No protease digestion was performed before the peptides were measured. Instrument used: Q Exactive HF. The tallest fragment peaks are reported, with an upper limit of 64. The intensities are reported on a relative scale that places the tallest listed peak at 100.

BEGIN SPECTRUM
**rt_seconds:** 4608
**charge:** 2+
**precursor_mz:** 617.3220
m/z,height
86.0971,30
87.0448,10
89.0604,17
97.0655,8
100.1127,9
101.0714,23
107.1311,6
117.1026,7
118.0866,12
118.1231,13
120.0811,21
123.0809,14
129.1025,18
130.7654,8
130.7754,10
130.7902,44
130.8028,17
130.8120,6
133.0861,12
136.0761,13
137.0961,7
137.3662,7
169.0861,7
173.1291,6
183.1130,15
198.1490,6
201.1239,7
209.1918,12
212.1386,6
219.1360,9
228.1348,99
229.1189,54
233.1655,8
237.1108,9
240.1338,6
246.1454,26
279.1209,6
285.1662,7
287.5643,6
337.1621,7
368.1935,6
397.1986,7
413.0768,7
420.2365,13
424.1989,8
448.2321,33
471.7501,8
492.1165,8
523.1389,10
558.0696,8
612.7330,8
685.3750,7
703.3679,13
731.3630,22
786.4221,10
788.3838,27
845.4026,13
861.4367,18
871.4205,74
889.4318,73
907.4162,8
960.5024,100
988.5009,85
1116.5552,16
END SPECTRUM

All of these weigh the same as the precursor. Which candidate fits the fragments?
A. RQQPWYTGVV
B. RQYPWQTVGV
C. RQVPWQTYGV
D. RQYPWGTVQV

Result: D, RQYPWGTVQV. Matched b and y ions: 3 for A, 6 for B, 3 for C and 10 for D.

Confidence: very high
Marked peaks: 118.09 y1 +V, 246.15 y2 +Q, 786.42 y7, 285.17 b2 +RQ, 448.23 b3 +Y, 731.36 b5 +PW, 788.38 b6 +G, 889.43 b7 +T, 988.50 b8 +V, 1116.56 b9 +Q, 228.13 y2-H2O, 229.12 y2-NH3, 871.42 b7-H2O, 420.24 a3, 703.37 a5, 861.44 a7, 960.50 a8, 101.07 Imm-Q, 136.08 Imm-Y